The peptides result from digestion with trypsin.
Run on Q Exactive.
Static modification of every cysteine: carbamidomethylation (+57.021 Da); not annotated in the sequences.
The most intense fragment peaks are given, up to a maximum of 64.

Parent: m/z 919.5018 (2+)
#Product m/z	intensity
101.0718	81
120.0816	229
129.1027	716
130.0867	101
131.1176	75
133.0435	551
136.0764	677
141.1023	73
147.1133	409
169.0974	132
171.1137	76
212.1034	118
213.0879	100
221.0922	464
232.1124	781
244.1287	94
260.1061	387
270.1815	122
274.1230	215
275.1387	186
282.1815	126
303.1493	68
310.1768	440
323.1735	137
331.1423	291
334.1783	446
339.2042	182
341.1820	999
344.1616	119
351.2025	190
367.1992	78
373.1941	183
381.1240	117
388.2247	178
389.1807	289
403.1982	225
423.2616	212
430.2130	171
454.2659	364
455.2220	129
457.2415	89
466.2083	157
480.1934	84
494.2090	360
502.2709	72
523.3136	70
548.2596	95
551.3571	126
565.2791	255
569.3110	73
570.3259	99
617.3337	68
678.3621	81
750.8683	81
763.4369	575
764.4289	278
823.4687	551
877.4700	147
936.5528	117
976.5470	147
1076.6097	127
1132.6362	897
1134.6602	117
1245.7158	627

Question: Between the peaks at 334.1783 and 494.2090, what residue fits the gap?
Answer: Gap: 160.0307 | Match: cysteine (C) with carbamidomethylation | Residue mass: 160.0306

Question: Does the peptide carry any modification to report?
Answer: No, none.

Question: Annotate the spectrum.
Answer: 129.1027 y1-18; 130.0867 y1-17; 133.0435 immonium C(cam); 136.0764 immonium Y; 147.1133 y1; 221.0922 b2; 270.1815 VLG internal; 310.1768 y2; 331.1423 GLC internal; 334.1783 b3; 341.1820 PDK internal; 373.1941 LCV internal; 423.2616 y3; 430.2130 GLCV internal; 454.2659 PDKI internal; 494.2090 b4; 551.3571 y4; 617.3337 PDKIY internal; 763.4369 y6; 877.4700 y7; 976.5470 y8; 1132.6362 y10; 1245.7158 y11

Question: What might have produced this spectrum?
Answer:
  YGLCVLGVVNPDKIYK | 0.99